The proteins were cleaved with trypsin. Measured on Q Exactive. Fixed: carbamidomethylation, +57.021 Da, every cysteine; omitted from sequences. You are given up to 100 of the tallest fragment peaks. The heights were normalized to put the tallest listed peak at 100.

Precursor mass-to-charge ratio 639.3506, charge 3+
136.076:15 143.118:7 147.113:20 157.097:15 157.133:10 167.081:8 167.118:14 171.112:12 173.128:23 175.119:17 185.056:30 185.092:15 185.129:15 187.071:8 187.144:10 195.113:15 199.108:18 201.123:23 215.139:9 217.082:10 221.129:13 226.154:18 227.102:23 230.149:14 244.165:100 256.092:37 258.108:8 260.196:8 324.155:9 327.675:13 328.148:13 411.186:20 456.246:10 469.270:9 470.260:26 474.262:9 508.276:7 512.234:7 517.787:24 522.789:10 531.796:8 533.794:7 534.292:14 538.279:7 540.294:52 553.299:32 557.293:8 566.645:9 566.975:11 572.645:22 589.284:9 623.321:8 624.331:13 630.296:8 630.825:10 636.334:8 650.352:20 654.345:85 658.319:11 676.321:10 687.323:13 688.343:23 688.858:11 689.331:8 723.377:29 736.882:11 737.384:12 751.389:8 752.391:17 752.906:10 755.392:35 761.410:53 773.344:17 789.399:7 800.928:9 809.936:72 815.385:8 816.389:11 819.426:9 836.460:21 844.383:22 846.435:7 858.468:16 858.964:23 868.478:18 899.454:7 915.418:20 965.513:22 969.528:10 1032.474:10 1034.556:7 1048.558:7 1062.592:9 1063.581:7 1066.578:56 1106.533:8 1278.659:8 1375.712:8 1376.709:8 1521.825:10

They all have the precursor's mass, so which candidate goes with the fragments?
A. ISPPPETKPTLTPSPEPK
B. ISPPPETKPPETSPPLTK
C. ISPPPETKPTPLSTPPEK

ISPPPETKPTLTPSPEPK, candidate A.

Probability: 0.99
Matched peaks: y(1) at 147.113, a(2) at 173.128, b(2) at 201.123, y(2)-H2O at 226.154, y(2) at 244.165, internal PPE at 324.155, y(6)++ at 327.675, internal PET at 328.148, internal PSPE at 411.186, internal PETK at 456.246, y(4) at 470.260, b(9)++ at 474.262, y(10)++ at 533.794, y(15)+++ at 540.294, internal PPETK at 553.299, y(5) at 557.293, y(16)+++ at 572.645, y(6)-H2O at 636.334, internal PPPETK at 650.352, y(6) at 654.345, y(7)-H2O at 737.384, y(7) at 755.392, y(14)++ at 761.410, y(15)-H2O++ at 800.928, y(15)++ at 809.936, y(16)++ at 858.468, y(16)++ isotope at 858.964, y(8) at 868.478, y(9) at 969.528, b(10) at 1048.558, y(10) at 1066.578, y(14) at 1521.825